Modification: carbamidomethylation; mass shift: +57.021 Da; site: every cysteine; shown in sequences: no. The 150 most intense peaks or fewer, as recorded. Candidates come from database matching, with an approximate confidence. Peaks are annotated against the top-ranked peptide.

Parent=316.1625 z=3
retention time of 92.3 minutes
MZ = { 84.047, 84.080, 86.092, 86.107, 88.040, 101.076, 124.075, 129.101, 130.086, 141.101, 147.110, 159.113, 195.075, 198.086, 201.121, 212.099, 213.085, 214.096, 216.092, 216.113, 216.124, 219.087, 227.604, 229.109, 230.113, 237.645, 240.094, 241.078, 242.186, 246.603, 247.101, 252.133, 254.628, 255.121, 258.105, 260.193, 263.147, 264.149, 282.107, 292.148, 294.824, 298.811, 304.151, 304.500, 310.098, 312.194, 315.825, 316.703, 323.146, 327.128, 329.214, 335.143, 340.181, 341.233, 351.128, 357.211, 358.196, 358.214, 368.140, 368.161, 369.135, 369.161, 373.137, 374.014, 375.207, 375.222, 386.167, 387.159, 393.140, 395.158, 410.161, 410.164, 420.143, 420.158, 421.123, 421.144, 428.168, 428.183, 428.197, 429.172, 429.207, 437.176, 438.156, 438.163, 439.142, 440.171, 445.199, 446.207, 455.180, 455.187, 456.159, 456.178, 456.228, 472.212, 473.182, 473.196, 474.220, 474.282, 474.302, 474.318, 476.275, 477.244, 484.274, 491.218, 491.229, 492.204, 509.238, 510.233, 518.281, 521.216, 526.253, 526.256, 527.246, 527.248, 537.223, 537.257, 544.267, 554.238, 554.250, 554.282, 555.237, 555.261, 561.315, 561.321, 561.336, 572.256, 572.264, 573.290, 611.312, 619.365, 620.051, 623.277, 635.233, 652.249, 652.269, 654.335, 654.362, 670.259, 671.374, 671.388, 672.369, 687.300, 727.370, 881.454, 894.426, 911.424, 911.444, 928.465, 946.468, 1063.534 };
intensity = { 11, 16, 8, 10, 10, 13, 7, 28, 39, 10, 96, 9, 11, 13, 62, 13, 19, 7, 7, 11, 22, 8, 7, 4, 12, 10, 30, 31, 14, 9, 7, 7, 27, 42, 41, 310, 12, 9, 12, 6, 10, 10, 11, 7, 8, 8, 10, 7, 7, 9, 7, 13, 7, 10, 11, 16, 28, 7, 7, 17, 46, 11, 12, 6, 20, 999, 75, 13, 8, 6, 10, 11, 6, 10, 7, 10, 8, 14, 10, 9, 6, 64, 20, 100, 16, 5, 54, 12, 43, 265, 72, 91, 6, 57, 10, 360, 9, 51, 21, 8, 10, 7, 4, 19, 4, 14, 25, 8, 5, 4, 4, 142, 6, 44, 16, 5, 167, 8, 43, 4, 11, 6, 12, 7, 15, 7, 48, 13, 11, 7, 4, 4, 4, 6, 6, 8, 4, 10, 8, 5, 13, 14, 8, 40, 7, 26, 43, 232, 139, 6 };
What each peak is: 147.110 y1; 260.193 y2; 375.222 y3; 474.282 y4; 237.645 y4^2+; 561.315 y5; 258.105 b2; 386.167 b3; 473.196 b4; 572.264 b5; 687.300 b6; 129.101 y1-18; 130.086 y1-17; 242.186 y2-18; 357.211 y3-18; 358.196 y3-17; 671.374 y6-18; 672.369 y6-17; 240.094 b2-18; 241.078 b2-17; 368.161 b3-18; 369.135 b3-17; 455.187 b4-18; 456.178 b4-17; 554.250 b5-18; 555.237 b5-17; 670.259 b6-17; 230.113 a2; 445.199 a4; 544.267 a5; 946.468 precursor; 84.080 Imm-K-17; 358.214 y3-18 M+1
Match: QEQSVDIK (99%)
PTMs: none; Share of listed intensity explained: 61%; Bond coverage: 6 of 7; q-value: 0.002; From protein: Small ribosomal subunit protein uS9 (rpsI, P66637); Taxon: Helicobacter pylori; Neutral mass: 945.466 Da

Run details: Proteolysis: trypsin.